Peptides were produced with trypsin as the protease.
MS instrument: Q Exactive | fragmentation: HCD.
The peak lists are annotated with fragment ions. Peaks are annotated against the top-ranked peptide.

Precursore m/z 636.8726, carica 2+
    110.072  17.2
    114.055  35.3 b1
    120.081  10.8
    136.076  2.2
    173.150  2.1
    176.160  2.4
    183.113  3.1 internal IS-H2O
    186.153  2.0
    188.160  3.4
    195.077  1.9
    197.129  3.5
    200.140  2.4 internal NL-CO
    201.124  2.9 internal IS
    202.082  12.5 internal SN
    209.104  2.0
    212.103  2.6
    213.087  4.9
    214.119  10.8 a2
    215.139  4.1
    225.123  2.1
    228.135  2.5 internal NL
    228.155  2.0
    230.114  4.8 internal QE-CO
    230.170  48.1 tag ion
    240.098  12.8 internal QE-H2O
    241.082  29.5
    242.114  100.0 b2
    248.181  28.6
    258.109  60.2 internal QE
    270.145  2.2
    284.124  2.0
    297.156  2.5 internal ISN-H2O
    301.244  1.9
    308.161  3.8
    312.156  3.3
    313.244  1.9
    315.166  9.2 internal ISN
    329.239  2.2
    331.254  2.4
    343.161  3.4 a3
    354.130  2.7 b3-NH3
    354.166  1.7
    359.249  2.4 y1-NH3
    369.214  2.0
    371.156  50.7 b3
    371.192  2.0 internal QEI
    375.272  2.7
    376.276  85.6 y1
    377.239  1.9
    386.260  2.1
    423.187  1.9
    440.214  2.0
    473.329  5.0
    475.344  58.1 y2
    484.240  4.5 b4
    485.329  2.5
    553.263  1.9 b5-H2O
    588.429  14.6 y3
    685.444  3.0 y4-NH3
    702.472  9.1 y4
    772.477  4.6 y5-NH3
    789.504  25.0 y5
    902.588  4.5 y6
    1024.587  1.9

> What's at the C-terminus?
That is lysine (K).

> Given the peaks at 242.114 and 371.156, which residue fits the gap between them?
It works out to 129.042, which fits glutamate (E) (residue mass 129.043).

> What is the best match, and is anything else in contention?
(ac)-AQEISNLVK(tmt)
Confidence: 99%

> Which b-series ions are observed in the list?
b1, b2, b3 and b4.

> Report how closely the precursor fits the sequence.
From the calculated m/z, 636.8717, an error of +1.4 ppm follows.